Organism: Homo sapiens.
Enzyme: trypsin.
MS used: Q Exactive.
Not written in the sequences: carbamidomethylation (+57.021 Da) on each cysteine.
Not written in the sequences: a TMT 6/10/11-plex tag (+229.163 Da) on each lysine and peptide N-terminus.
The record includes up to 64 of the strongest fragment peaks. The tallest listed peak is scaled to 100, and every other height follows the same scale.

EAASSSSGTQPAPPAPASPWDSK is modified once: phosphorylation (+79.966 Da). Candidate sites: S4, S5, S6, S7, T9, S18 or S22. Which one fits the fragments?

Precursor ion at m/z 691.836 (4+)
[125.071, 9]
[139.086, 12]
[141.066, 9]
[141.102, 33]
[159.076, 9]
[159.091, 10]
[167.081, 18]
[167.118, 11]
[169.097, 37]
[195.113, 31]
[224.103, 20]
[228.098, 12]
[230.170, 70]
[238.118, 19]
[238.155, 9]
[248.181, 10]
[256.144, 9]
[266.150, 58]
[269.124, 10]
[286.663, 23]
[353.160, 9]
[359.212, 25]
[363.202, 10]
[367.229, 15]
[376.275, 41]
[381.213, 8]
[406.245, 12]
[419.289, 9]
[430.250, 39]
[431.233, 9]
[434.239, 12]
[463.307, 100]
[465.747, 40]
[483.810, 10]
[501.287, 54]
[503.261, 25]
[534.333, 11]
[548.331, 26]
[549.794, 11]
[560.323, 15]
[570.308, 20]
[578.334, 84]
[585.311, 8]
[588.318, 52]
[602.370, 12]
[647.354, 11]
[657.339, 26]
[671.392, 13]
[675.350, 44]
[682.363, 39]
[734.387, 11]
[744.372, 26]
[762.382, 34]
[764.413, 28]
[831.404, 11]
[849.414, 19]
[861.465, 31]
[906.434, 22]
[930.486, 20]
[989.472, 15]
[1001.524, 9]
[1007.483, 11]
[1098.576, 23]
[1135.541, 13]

S18, not S22, is consistent with y2 at 463.307, y3 at 578.334 and y5 at 861.465. The observation of b9 at 1007.483 and b10 at 1135.541 is consistent with S18 and inconsistent with T9. Putting the modification on S18 matches b7 at 849.414, b8 at 906.434 and b10 at 1135.541; putting it on S7 does not. The site of modification is S18; the peptide is EAASSSSGTQPAPPAPAS[Phospho]PWDSK.

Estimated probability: 99%
Matched peaks: 141.066 internal-AS-H2O, 141.102 internal-PA-CO, 159.076 internal-AS, 159.091 immonium W, 167.118 internal-PP-CO, 169.097 internal-PA, 195.113 internal-PP, 230.170 intact tag, 266.150 internal-PAP, 359.212 b1, 363.202 internal-PAPP, 376.275 y1, 430.250 b2, 431.233 y5^2+, 434.239 internal-PAPPA, 463.307 y2, 465.747 y6-H3PO4^2+, 501.287 b3, 549.794 y8-H3PO4^2+, 560.323 y3-H2O, 570.308 b4-H2O, 578.334 y3, 585.311 y9-H3PO4^2+, 588.318 b4, 647.354 a5, 657.339 b5-H2O, 675.350 b5, 682.363 y11-H3PO4^2+, 734.387 a6, 744.372 b6-H2O, 762.382 b6, 764.413 y4, 831.404 b7-H2O, 849.414 b7, 861.465 y5, 906.434 b8, 930.486 y6-H3PO4, 989.472 b9-H2O, 1001.524 y7-H3PO4, 1007.483 b9, 1098.576 y8-H3PO4, 1135.541 b10